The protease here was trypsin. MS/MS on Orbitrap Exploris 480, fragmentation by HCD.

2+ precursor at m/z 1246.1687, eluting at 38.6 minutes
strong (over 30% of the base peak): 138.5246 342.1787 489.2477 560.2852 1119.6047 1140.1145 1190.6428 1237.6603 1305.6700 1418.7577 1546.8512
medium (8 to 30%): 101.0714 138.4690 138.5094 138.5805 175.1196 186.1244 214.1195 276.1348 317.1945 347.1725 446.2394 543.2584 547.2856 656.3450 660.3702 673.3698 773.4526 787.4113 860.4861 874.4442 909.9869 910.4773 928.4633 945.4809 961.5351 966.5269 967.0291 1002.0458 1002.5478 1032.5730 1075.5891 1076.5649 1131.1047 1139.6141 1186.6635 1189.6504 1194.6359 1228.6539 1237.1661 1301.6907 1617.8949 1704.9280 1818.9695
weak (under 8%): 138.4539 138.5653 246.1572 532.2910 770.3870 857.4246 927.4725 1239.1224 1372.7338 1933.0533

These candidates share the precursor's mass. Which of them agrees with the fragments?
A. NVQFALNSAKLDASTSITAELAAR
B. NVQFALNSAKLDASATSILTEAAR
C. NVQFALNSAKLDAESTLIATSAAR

B, which is NVQFALNSAKLDASATSILTEAAR. Matched b and y ions: 28 for A, 34 for B and 27 for C.

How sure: high
Ions assigned: Imm-Q (101.0714), y1 (175.1196), a2 (186.1244), b2 (214.1195), y2 (246.1572), internal-QF (276.1348), y3 (317.1945), b3 (342.1787), internal-QFA (347.1725), y4 (446.2394), b4 (489.2477), a5 (532.2910), b5-NH3 (543.2584), y5 (547.2856), b5 (560.2852), b6-NH3 (656.3450), y6 (660.3702), b6 (673.3698), b7-NH3 (770.3870), y7 (773.4526), b7 (787.4113), b8-NH3 (857.4246), y8 (860.4861), b8 (874.4442), y18 2+ (909.9869), b9-H2O (927.4725), b9-NH3 (928.4633), b9 (945.4809), y9 (961.5351), y19 2+ (966.5269), y19 2+ isotope (967.0291), y20 2+ (1002.0458), y20 2+ isotope (1002.5478), y10 (1032.5730), y21 2+ (1075.5891), y11 (1119.6047), y22-NH3 2+ (1131.1047), y22 2+ (1139.6141), y22 2+ isotope (1140.1145), b11 (1186.6635), y12 (1190.6428), prec-H2O 2+ (1237.1661), prec-NH3 2+ (1237.6603), b12 (1301.6907), y13 (1305.6700), b13 (1372.7338), y14 (1418.7577), y15 (1546.8512), y16 (1617.8949), y17 (1704.9280), y18 (1818.9695)